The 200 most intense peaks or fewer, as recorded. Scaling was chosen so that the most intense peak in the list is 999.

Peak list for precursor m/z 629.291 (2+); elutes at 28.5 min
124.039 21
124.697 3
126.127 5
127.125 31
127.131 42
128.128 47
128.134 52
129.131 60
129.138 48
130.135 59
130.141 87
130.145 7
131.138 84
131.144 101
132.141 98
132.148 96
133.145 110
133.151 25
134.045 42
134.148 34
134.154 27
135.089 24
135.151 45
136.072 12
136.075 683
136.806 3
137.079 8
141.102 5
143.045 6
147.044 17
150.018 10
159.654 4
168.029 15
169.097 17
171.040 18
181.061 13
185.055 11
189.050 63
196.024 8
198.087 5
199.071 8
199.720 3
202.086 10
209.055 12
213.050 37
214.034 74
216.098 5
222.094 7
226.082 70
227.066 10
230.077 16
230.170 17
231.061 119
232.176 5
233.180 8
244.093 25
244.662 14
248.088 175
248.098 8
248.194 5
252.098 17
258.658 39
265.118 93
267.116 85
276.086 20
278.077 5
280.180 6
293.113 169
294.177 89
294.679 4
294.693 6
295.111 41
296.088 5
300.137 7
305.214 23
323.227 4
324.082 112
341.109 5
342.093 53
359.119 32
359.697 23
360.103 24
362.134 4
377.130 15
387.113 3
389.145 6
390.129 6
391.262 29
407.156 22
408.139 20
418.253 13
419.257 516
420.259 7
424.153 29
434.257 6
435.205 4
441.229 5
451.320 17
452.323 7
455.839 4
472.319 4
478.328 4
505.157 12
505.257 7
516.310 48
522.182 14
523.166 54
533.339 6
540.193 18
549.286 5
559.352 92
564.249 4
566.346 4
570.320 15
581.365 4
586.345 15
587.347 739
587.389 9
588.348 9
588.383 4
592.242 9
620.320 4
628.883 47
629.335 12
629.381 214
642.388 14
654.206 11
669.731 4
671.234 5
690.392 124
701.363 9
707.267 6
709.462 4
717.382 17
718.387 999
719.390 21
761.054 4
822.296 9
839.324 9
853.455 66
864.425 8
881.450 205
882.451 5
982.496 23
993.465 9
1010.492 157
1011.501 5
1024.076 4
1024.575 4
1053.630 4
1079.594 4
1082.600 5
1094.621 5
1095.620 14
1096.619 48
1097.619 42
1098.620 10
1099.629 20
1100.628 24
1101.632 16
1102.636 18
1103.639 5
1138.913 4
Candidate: [TMTpro]-NPAMYEND
Confidence: 99%
Mods: a TMTpro tag on the N-terminus | Chemical formula: C47[13C]7H81N11[15N]2O19S | Share of listed intensity explained: 79% | Species: Mus musculus | Observed mass: 1256.567 Da | Specificity: one end was not made by the enzyme | Order taken from the database: N7-D8
Annotated peaks:
248.088,y(2)+ +ND
377.130,y(3)+ +E
540.193,y(4)+ +Y
671.234,y(5)+ +M
839.324,y(7)+ +PA
419.257,b(1)+ +[TMTpro]-N
516.310,b(2)+ +P
587.347,b(3)+ +A
718.387,b(4)+ +M
881.450,b(5)+ +Y
1010.492,b(6)+ +E
230.077,y(2)-H2O+
231.061,y(2)-NH3+
359.119,y(3)-H2O+
360.103,y(3)-NH3+
522.182,y(4)-H2O+
523.166,y(4)-NH3+
654.206,y(5)-NH3+
822.296,y(7)-NH3+
570.320,b(3)-NH3+
701.363,b(4)-NH3+
864.425,b(5)-NH3+
993.465,b(6)-NH3+
391.262,a(1)+
559.352,a(3)+
690.392,a(4)+
853.455,a(5)+
982.496,a(6)+
141.102,internal PA-CO
169.097,internal PA
216.098,internal EN-CO
226.082,internal EN-H2O
244.093,internal EN
265.118,internal YE-CO
267.116,internal MY-CO
293.113,internal YE
295.111,internal MY
300.137,internal PAM
389.145,internal YEN-H2O
407.156,internal YEN
424.153,internal MYE
592.242,internal PAMYE
136.075,immonium Y
305.214,tag ion
126.127,reporter
127.125,reporter
127.131,reporter
128.128,reporter
128.134,reporter
129.131,reporter
129.138,reporter
130.135,reporter
130.141,reporter
130.145,reporter
131.138,reporter
131.144,reporter
132.141,reporter
132.148,reporter
133.145,reporter
133.151,reporter
134.148,reporter
134.154,reporter
135.151,reporter
137.079,immonium Y M+1
420.259,b(1)+ M+1
588.348,b(3)+ M+1
719.390,b(4)+ M+1
882.451,b(5)+ M+1
1011.501,b(6)+ M+1

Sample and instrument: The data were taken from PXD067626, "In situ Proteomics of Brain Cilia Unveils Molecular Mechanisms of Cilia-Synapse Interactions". Source species: Mus musculus. Sample conditions: extract: streptavidin-enriched biotinylated proteins; fraction: fraction 1. The proteins were cleaved with trypsin. Fragmentation used: HCD.